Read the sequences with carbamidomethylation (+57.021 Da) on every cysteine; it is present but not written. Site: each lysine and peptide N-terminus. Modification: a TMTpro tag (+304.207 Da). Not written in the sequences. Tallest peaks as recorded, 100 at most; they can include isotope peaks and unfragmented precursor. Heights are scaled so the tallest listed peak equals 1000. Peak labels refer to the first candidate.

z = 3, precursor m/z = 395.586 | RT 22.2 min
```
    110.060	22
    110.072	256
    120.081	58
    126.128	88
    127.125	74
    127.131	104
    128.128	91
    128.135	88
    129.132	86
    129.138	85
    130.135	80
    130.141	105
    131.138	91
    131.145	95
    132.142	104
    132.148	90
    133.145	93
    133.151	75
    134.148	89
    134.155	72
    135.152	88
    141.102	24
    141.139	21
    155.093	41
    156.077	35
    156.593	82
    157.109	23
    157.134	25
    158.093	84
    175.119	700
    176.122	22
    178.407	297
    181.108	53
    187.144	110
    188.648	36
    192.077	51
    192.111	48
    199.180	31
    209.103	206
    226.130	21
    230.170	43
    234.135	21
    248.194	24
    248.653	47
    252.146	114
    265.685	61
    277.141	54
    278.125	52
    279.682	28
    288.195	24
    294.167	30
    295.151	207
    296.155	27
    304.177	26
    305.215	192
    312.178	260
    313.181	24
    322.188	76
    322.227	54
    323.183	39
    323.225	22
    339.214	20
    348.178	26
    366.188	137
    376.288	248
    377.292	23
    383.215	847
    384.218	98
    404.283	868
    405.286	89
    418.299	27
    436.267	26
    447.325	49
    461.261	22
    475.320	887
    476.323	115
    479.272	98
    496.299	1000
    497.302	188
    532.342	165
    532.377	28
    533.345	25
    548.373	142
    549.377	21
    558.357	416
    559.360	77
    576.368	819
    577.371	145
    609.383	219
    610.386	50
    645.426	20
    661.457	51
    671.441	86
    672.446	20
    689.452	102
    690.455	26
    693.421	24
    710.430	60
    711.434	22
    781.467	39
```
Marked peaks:
110.07: H immonium
126.13: tag reporter
127.13: tag reporter
127.13: tag reporter
128.13: tag reporter
128.14: tag reporter
129.13: tag reporter
129.14: tag reporter
130.14: tag reporter
130.14: tag reporter
131.14: tag reporter
131.15: tag reporter
132.14: tag reporter
132.15: tag reporter
133.15: tag reporter
133.15: tag reporter
134.15: tag reporter
134.16: tag reporter
135.15: tag reporter
156.59: y2^2
157.11: y1-18
158.09: y1-17
175.12: y1
176.12: y1 M+1
181.11: int AH-28
192.11: y3^2
209.10: int AH
248.65: y4^2
294.17: y2-18
295.15: y2-17
296.16: y2-17 M+1
305.22: tag ion
312.18: y2
313.18: y2 M+1
322.19: int LAH
366.19: y3-17
376.29: a1
377.29: a1 M+1
383.22: y3
384.22: y3 M+1
404.28: b1
405.29: b1 M+1
447.33: a2
475.32: b2
476.32: b2 M+1
479.27: y4-17
496.30: y4
497.30: y4 M+1
548.37: a3
549.38: a3 M+1
558.36: b3-18
559.36: b3-18 M+1
576.37: b3
577.37: b3 M+1
609.38: y5
610.39: y5 M+1
661.46: a4
671.44: b4-18
672.45: b4-18 M+1
689.45: b4
690.46: b4 M+1
710.43: y6
711.43: y6 M+1
781.47: y7
Best match: VATILAHR
Certainty: secure, 99%
Modified residues: only the fixed ones
Chemical formula: C47[13C]7H94N14[15N]2O13
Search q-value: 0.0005
Protein: Mitochondrial protein C2orf69 (C2orf69, Q8N8R5)
Residues: 134-141
Organism: Homo sapiens
Cleavage: one end was not made by the enzyme
Order not fixed by the main ion series: none

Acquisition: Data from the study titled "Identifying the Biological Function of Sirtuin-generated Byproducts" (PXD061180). The sample analysed here came from Homo sapiens. Cleavage enzyme: trypsin. Spectra were recorded on Orbitrap Fusion Lumos using HCD fragmentation.